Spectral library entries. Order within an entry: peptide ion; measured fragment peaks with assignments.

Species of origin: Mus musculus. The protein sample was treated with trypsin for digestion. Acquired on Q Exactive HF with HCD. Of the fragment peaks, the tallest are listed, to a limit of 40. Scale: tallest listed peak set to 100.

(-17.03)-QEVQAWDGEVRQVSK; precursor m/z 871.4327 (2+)
1. 101.071:47 = Imm-Q
2. 129.102:20 = y1-H2O
3. 130.086:13 = y1-NH3
4. 147.113:30 = y1
5. 216.134:11 = y2-H2O
6. 228.134:46 = int VQ
7. 234.145:45 = y2
8. 312.156:21 = a3
9. 323.135:12
10. 340.151:43 = b3
11. 341.146:46
12. 357.178:18 = int EVQ
13. 359.156:31
14. 451.757:14 = y8 2+
15. 454.228:17
16. 468.209:90 = b4
17. 472.241:19
18. 539.247:93 = b5
19. 602.312:17 = y10 2+
20. 617.373:23 = y5
21. 628.338:12
22. 637.829:26 = y11 2+
23. 693.345:20 = y12-NH3 2+
24. 701.859:22 = y12 2+
25. 716.443:25 = y6
26. 725.321:16 = b6
27. 751.391:15 = y13 2+
28. 862.428:18 = precursor-H2O 2+
29. 862.924:32 = precursor-NH3 2+
30. 902.507:85 = y8
31. 972.464:100
32. 1000.519:11
33. 1017.533:83 = y9
34. 1085.550:18
35. 1172.580:60
36. 1203.616:72 = y10
37. 1255.668:26
38. 1271.649:36
39. 1274.652:42 = y11
40. 1508.725:20 = b13
Posterior probability: 0.99

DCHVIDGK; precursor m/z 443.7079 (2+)
1. 101.071:27
2. 102.056:27
3. 104.053:24
4. 110.072:100 = Imm-H
5. 115.087:9
6. 129.102:100 = y1-H2O
7. 130.087:59 = y1-NH3
8. 136.076:84
9. 141.103:9
10. 147.113:63 = y1
11. 158.100:8
12. 186.124:10 = y2-H2O
13. 187.107:7 = y2-NH3
14. 187.144:7
15. 203.122:51
16. 204.135:77 = y2
17. 213.831:15
18. 226.118:9
19. 231.117:10
20. 235.120:8
21. 237.135:8 = int HV
22. 239.094:19
23. 244.166:8
24. 258.147:15
25. 319.163:10 = y3
26. 334.690:36 = y6 2+
27. 356.103:62 = b3
28. 373.210:28
29. 432.247:20 = y4
30. 455.172:38 = b4
31. 465.246:17 = int HVID
32. 495.261:14
33. 501.295:19
34. 531.315:20 = y5
35. 536.831:19
36. 550.828:8
37. 558.325:10
38. 602.349:21
39. 657.398:51
40. 683.288:8 = b6
Posterior probability: 0.99

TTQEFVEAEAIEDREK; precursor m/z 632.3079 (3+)
1. 101.071:62 = Imm-Q
2. 102.055:33 = Imm-E
3. 120.081:36 = Imm-F
4. 129.102:46 = y1-H2O
5. 130.087:76 = y1-NH3
6. 147.113:44 = y1
7. 157.097:28
8. 175.108:67 = a2
9. 185.093:23 = b2-H2O
10. 187.108:60
11. 203.103:42 = b2
12. 226.155:20
13. 230.114:23 = int TQ
14. 234.144:33
15. 244.166:100
16. 258.110:22 = int QE
17. 432.257:21 = y3
18. 516.266:21
19. 530.767:23 = y9 2+
20. 558.938:21
21. 595.289:36 = y10 2+
22. 644.825:37 = y11 2+
23. 661.348:25
24. 676.327:53 = y5
25. 718.359:45 = y12 2+
26. 774.449:28
27. 782.878:41 = y13 2+
28. 789.414:36 = y6
29. 837.906:23 = y14-H2O 2+
30. 838.399:58 = y14-NH3 2+
31. 846.908:26 = y14 2+
32. 860.450:49 = y7
33. 889.900:47
34. 921.472:33
35. 989.493:37 = y8
36. 991.535:28
37. 1019.533:68
38. 1020.540:77
39. 1060.529:45 = y9
40. 1189.573:44 = y10
Posterior probability: 0.99

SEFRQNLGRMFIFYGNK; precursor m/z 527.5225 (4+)
1. 102.056:13 = Imm-E
2. 103.022:15
3. 110.072:11
4. 120.081:100 = Imm-F
5. 126.056:23
6. 129.103:71 = y1-H2O
7. 130.086:23 = y1-NH3
8. 134.994:11
9. 136.076:51 = Imm-Y
10. 147.113:37 = y1
11. 154.050:25
12. 171.077:27
13. 189.087:73 = a2
14. 217.082:33 = b2
15. 226.119:16
16. 261.156:17 = y2
17. 283.141:17
18. 318.177:26 = y3
19. 481.240:34 = y4
20. 616.817:15 = y10 2+
21. 625.326:21
22. 628.309:25 = y5
23. 630.670:12
24. 630.999:91 = y15 3+
25. 632.346:13
26. 668.342:12
27. 669.843:21
28. 674.016:14 = y16 3+
29. 683.843:40 = b11 2+
30. 705.877:17
31. 706.388:12
32. 726.385:28
33. 740.383:19 = b12 2+
34. 740.883:31 = b12 2+ isotope
35. 762.347:12 = b6
36. 787.410:10
37. 815.920:22
38. 872.943:16
39. 873.438:33
40. 874.423:10
Posterior probability: 0.99

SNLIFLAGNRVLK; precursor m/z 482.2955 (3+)
1. 110.072:13
2. 115.051:13
3. 120.081:71 = Imm-F
4. 129.102:35 = y1-H2O
5. 130.087:25 = y1-NH3
6. 147.113:41 = y1
7. 157.061:22
8. 159.091:8
9. 173.129:11
10. 174.087:9 = a2
11. 185.056:19 = b2-NH3
12. 199.181:24 = int LI-CO
13. 202.082:100 = b2
14. 204.134:15
15. 225.062:15
16. 227.176:15 = int LI
17. 233.165:66 = int IF-CO
18. 261.160:38 = int IF
19. 270.145:26
20. 315.166:21 = b3
21. 317.219:21
22. 374.244:13 = int LIF
23. 379.238:19 = y7 2+
24. 383.229:42
25. 433.229:40
26. 435.779:22 = y8 2+
27. 509.315:63 = y9 2+
28. 565.857:19 = y10 2+
29. 622.400:12 = y11 2+
30. 645.290:11
31. 646.293:23
32. 667.347:10
33. 686.431:33 = y6
34. 740.445:8 = y7-NH3
35. 757.470:96 = y7
36. 766.415:9
37. 768.396:16
38. 865.451:48
39. 870.553:36 = y8
40. 1017.621:24 = y9
Posterior probability: 0.99

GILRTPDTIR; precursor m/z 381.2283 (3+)
1. 102.055:6
2. 110.072:25
3. 119.049:4
4. 120.081:18
5. 129.102:23
6. 130.086:15
7. 136.076:100
8. 143.118:73 = a2
9. 147.044:11
10. 147.113:24
11. 156.077:61
12. 159.092:6
13. 159.113:5
14. 171.113:10 = b2
15. 175.119:13 = y1
16. 181.097:26
17. 199.180:5
18. 201.124:6
19. 235.121:7
20. 244.166:7
21. 253.166:10
22. 258.145:4
23. 269.161:9
24. 270.193:8 = y2-H2O
25. 271.182:6
26. 275.103:6
27. 292.129:9
28. 356.195:9
29. 363.214:8
30. 389.250:17 = y3
31. 429.744:11 = y7 2+
32. 464.274:12
33. 469.278:20
34. 477.281:12 = y8-H2O 2+
35. 486.286:100 = y8 2+
36. 580.311:21
37. 583.322:11 = y5-H2O
38. 601.331:7 = y5
39. 684.374:5 = y6-H2O
40. 702.375:5 = y6
Posterior probability: 0.99